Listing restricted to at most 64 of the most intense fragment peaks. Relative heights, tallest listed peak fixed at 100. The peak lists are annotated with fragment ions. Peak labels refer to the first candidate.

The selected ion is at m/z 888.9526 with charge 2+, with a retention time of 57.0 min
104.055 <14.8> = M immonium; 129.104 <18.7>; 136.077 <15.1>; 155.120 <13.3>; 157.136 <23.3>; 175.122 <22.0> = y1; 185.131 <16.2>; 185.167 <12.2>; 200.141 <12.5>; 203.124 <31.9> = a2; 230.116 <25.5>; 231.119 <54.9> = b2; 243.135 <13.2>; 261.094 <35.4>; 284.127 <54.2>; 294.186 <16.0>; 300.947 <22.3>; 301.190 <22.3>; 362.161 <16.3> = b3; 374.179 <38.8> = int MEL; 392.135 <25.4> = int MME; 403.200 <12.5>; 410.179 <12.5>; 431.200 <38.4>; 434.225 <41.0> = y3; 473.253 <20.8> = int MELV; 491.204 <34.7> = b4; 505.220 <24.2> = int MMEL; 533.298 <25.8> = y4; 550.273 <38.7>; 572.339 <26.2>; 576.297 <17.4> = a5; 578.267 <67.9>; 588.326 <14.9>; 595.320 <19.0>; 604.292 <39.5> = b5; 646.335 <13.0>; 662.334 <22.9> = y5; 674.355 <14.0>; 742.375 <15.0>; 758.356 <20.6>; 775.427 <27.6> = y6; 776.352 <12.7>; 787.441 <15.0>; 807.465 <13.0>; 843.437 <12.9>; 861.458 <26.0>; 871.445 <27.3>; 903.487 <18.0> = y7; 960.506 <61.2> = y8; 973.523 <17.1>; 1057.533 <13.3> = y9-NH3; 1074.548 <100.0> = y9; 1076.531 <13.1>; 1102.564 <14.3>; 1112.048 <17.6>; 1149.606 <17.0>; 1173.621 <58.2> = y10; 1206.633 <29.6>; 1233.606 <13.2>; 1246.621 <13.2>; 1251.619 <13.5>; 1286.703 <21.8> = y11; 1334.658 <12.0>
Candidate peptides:
* VMMELVNGQLEVC[Carbamidomethyl]VR (very high)
Modifications: carbamidomethylation on C13
Elemental formula: C74H129N21O23S3
Monoisotopic mass: 1775.8732 Da
Precursor mass error: +9.8 ppm
Source protein: DegV family protein (RAK27_17805, A0AAW9K8J9)
Location: 187-201
Neutral mass: 1775.891 Da
Residues the ladder does not order: V1-M2, C13-V14
Likely also present: ALEGATMEWIDGNLGAK, charge 2, m/z 888.44; its peaks: b2 185.131, y7 674.355, y8 787.441, y9 973.523, y10 1102.564, y11 1233.606, y12 1334.658

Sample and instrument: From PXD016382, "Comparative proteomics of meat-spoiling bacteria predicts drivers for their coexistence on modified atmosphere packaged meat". Recorded for this sample: material: bacterial cells; medium: meat simulation medium; time: exponential growth phase. Cleavage enzyme: trypsin. MS instrument: Q Exactive HF-X | fragmentation: HCD.